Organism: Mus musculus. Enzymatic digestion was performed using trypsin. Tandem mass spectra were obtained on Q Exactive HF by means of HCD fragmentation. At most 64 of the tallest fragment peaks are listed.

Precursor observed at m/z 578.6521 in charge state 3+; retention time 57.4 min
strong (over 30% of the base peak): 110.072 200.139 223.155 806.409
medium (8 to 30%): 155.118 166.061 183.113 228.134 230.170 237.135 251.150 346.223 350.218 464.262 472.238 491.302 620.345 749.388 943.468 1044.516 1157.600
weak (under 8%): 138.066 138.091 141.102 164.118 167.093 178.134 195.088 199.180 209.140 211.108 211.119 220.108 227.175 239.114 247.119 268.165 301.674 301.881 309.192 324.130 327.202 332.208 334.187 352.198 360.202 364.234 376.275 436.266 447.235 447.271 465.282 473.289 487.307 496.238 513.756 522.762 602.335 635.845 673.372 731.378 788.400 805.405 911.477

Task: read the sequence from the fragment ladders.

Given a precursor m/z of 578.6521 and a charge of 3+, the neutral mass equals 1732.934 Da.

y series, C-terminal residue first, counted from water plus a proton (19.018):
y2 491.302: +472.284 = a gap that could be D + K(+229.16)
y3 620.345: +129.043 = E
y4 749.388: +129.043 = E
y5 806.409: +57.021 = G
y6 943.468: +137.059 = H
y7 1044.516: +101.048 = T
y8 1157.600: +113.084 = L/I
Step from the final y ion to the whole peptide (MH+): 576.34 = a stretch of undetermined residues

Reading from the N-terminal end, the b series starts at a proton (1.007):
b2 228.134: +227.127 = a gap that could be A + R, or L/I + N, or Q + V
b3 327.202: +99.068 = V
b4 464.262: +137.060 = H

Across the two ladders, b 464.262 to the complement of y 1157.600: 113.09 = L/I

From these steps alone: <gap 227.127>VHLLTHGEE<gap 472.284>. Each L may be isoleucine.

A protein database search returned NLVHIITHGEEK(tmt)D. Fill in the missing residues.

- NL: calculated 227.127, observed 227.127
- K(tmt)D: calculated 472.285, observed 472.284
The whole peptide comes to 1732.931 Da, against 1732.934 measured.

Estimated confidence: 99%
Explained peaks: imm. H (110.072), internal HG-28 (167.093), internal HG (195.088), internal II-28 (199.180), a2 (200.139), internal VH-28 (209.140), b2-17 (211.108), internal TH-28 (211.119), internal HI-28 (223.155), internal II (227.175), b2 (228.134), intact tag (230.170), internal VH (237.135), internal TH (239.114), internal HI (251.150), y3-18^2+ (301.674), b3-18 (309.192), internal HGE (324.130), b3 (327.202), internal ITH-18 (334.187), internal LVH (350.218), internal ITH (352.198), internal HII (364.234), a4 (436.266), b4-17 (447.235), b4 (464.262), internal HIIT (465.282), y6^2+ (472.238), y2-18 (473.289), internal EK(tmt) (487.307), y2 (491.302), y7-18^2+ (513.756), y7^2+ (522.762), y3-18 (602.335), y3 (620.345), y9^2+ (635.845), internal GEEK(tmt) (673.372), y4-18 (731.378), y4 (749.388), y5-18 (788.400), y5 (806.409), y6 (943.468), y7 (1044.516), y8 (1157.600)